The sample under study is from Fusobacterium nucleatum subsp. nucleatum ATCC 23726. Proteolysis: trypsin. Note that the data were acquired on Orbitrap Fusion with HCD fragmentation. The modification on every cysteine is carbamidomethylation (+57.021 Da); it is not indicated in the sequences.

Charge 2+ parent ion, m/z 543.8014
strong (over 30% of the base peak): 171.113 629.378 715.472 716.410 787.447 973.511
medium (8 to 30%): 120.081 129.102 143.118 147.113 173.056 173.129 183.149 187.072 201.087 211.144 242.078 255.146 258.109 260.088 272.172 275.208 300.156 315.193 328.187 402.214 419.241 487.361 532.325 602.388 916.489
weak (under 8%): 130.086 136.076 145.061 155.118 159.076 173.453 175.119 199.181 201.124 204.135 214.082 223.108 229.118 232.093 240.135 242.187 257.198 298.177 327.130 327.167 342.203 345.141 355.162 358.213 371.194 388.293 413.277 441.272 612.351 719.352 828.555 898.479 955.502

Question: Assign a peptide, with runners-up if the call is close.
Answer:
* LGEASPIFPR | confident

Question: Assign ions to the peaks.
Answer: 629.378 = y5; 716.410 = y6; 973.511 = y9; 787.447 = y7; 171.113 = b2; 272.172 = y2; 120.081 = immonium F; 419.241 = y3; 258.109 = int. GEA; 300.156 = b3; 187.072 = int. GE; 255.146 = y2-NH3; 315.193 = y5^2; 916.489 = y8; 402.214 = y3-NH3; 532.325 = y4; 183.149 = int. PI-CO; 211.144 = int. PI; 201.087 = int. EA; 143.118 = a2; 175.119 = y1; 159.076 = int. AS; 955.502 = y9-H2O; 358.213 = int. PIF; 612.351 = y5-NH3; 898.479 = y8-H2O; 298.177 = int. SPI; 345.141 = int. GEAS; 371.194 = b4

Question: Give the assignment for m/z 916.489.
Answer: m/z 916.489 = y8; the last 8 residues (EASPIFPR), charge 1+.

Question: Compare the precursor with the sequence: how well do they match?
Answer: The calculated m/z comes out at 543.8007, for an error of +1.2 ppm.